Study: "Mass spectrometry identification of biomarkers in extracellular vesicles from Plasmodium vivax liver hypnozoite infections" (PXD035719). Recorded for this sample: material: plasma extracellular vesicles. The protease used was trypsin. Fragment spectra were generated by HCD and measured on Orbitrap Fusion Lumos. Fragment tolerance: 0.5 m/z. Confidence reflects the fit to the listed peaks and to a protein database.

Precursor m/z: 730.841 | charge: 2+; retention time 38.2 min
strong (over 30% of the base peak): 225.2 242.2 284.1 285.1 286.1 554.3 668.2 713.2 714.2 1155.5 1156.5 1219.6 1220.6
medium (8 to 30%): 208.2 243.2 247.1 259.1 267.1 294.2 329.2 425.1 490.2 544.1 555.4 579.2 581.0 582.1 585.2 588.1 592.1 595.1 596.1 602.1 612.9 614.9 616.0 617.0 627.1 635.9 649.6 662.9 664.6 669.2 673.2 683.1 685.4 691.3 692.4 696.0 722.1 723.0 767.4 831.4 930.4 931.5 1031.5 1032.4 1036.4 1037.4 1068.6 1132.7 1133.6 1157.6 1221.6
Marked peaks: 294.2 is y2 +M(+15.99)K | 554.3 is y4 +PY | 668.2 is y5 +N | 831.4 is y6 +M(+31.99) | 930.4 is y7 +V | 1031.5 is y8 +T | 1132.7 is y9 +T | 1219.6 is y10 +S | 242.2 is b2 +LQ | 329.2 is b3 +S | 225.2 is b2-NH3 | 722.1 is precursor-H2O^2+ | 555.4 is y4 M+1 | 669.2 is y5 M+1 | 1032.4 is y8 M+1 | 1133.6 is y9 M+1 | 1220.6 is y10 M+1
Assignment: LQSTTVM(+31.99)NPYM(+15.99)K
Confidence: fairly confident, 85%
Mods: dioxidation on M7 and oxidation on M11
Elemental formula: C61H101N15O22S2
Intensity explained: 36%
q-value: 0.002
Order taken from the database: L1-Q2, P9-Y10, M11-K12